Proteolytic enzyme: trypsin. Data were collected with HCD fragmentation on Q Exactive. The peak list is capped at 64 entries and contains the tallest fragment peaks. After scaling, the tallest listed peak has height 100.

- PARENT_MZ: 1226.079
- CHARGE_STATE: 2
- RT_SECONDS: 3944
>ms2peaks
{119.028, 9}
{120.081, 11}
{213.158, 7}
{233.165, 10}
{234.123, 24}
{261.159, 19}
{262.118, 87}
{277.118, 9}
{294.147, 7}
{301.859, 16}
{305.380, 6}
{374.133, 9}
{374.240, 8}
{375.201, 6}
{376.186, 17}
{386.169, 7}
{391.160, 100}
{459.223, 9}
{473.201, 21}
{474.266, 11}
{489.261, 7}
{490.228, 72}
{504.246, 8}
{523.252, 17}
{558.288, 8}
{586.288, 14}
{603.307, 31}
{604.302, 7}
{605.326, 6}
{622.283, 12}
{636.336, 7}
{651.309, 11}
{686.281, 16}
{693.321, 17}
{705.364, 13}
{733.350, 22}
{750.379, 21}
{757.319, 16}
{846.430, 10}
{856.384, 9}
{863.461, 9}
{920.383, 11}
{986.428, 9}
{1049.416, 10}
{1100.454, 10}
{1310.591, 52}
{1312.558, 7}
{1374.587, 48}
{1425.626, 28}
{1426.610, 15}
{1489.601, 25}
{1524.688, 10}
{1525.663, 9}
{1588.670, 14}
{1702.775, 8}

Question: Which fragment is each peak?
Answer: 294.147 -> y2, 523.252 -> y4, 686.281 -> y5, 757.319 -> y6, 920.383 -> y7, 1049.416 -> y8, 1374.587 -> y11, 1489.601 -> y12, 1588.670 -> y13, 262.118 -> b2, 391.160 -> b3, 490.228 -> b4, 603.307 -> b5, 750.379 -> b6, 863.461 -> b7, 277.118 -> y2-17, 622.283 -> y5-64, 693.321 -> y6-64, 856.384 -> y7-64, 1100.454 -> y9-64, 1310.591 -> y11-64, 1524.688 -> y13-64, 374.133 -> b3-17, 473.201 -> b4-17, 586.288 -> b5-17, 733.350 -> b6-17, 846.430 -> b7-17, 234.123 -> a2, 213.158 -> int. VL, 233.165 -> int. LF-28, 261.159 -> int. LF, 374.240 -> int. LFL, 376.186 -> int. FEV, 120.081 -> immonium F

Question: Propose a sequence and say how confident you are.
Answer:
* NFEVLFLVDPIDEYAM[+31.9898]TQM[+15.9949]K 0.90

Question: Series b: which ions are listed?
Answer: b2, b3, b4, b5, b6 and b7.

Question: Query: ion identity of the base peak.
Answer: m/z 391.160 is labelled b3, which refers to the first 3 residues (NFE), charge 1+.

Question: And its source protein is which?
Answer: Histidine kinase/HSP90-like ATPase domain-containing protein (BJF96_g10073, A0AA44W839), residues 489 to 508 (not unique: other genes encoding it, 1).